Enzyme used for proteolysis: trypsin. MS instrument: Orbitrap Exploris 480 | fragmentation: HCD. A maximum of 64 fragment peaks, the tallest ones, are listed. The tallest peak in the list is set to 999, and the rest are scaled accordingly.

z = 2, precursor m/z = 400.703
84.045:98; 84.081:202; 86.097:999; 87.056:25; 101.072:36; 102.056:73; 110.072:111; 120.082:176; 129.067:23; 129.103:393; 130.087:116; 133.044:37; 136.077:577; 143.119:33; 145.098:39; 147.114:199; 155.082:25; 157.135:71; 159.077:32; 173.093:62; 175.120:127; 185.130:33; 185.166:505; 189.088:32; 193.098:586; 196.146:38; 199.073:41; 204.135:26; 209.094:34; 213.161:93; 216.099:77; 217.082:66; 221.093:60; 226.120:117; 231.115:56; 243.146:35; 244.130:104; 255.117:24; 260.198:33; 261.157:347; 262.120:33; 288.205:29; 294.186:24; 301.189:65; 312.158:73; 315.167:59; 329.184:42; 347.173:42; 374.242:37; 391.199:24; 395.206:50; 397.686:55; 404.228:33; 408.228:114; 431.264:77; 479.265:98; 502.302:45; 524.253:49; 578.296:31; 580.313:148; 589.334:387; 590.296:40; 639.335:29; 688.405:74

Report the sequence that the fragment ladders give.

Given a precursor m/z of 400.703 and a charge of 2+, the neutral mass equals 799.391 Da.

y series, C-terminal end first, starting from the mass of water plus a proton (19.018):
y1 147.114: +128.096 = K
y2 261.157: +114.043 = N
y3 408.228: +147.071 = F
y4 479.265: +71.037 = A
y5 580.313: +101.048 = T
Final y -> MH+: 220.09 = a gap that could be G + Y

The steps fix {220.09}TAFNK, where a mass stands for residues that they leave open.

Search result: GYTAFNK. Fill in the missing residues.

GY accounts for the 220.09 gap (calc. 220.085).
Whole peptide: calculated 799.386 Da, measured 799.391.

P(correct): 99%
Fragment ions: 193.10 (a(2)); 136.08 (imm Y); 129.10 (y(1)-H2O); 261.16 (y(2)); 84.08 (imm K-NH3); 147.11 (y(1)); 120.08 (imm F); 580.31 (y(5)); 130.09 (y(1)-NH3); 408.23 (y(3)); 244.13 (y(2)-NH3); 479.27 (y(4)); 221.09 (b(2)); 243.15 (y(2)-H2O); 87.06 (imm N); 391.20 (y(3)-NH3)
Likely co-fragmented peptide: LVSAGINK [z=2] - 213.16 (b(2)); 374.24 (y(3)); 431.26 (y(4)); 502.30 (y(5)); 589.33 (y(6)); 688.41 (y(7))